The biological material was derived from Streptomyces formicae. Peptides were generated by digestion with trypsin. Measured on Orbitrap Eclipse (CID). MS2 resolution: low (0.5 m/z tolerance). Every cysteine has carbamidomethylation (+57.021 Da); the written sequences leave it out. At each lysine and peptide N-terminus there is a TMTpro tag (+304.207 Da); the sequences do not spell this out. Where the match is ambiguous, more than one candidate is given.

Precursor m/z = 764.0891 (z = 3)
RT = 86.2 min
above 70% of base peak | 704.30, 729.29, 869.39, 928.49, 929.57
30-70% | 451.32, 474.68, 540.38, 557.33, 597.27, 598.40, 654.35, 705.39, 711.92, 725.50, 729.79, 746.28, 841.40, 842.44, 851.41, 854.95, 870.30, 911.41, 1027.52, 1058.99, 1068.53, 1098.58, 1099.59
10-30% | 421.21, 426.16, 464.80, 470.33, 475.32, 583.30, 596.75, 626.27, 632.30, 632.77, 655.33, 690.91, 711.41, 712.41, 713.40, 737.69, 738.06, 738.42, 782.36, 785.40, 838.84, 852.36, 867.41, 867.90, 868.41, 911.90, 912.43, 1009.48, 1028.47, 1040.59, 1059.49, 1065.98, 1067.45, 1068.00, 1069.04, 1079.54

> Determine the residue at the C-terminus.
The residue is arginine (R).

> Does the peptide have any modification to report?
No, there is none to report.

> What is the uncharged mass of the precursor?
Taking the proton mass 1.00728 off the m/z and then multiplying by 3 gives 2289.245 Da.

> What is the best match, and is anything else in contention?
YDAAGSPLLAVSHFSPVVR
Certainty: 0.99

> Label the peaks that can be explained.
421.21 -> y7²⁺; 464.80 -> y8²⁺; 470.33 -> y4; 557.33 -> y5; 583.30 -> b2; 596.75 -> b9²⁺; 626.27 -> a3; 632.30 -> b10²⁺; 654.35 -> b3; 704.30 -> y6; 705.39 -> y6 isotope; 711.92 -> y13²⁺; 725.50 -> b12²⁺; 782.36 -> b5; 841.40 -> y7; 851.41 -> b6-H2O; 852.36 -> b6-H2O isotope; 854.95 -> y17²⁺; 867.90 -> b14²⁺; 869.39 -> b6; 870.30 -> b6 isotope; 911.41 -> b15²⁺ or y8-NH3; 911.90 -> y18²⁺; 928.49 -> y8; 1009.48 -> b17²⁺ or y9-H2O; 1027.52 -> y9; 1028.47 -> y9 isotope; 1058.99 -> b18²⁺; 1079.54 -> b8; 1098.58 -> y10

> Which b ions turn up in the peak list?
b2, b3, b5, b6, b8, b9, b10, b12, b14 and b18.

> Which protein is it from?
1,4-alpha-glucan branching enzyme GlgB (glgB, A0A291QGH9), residues 783 to 801.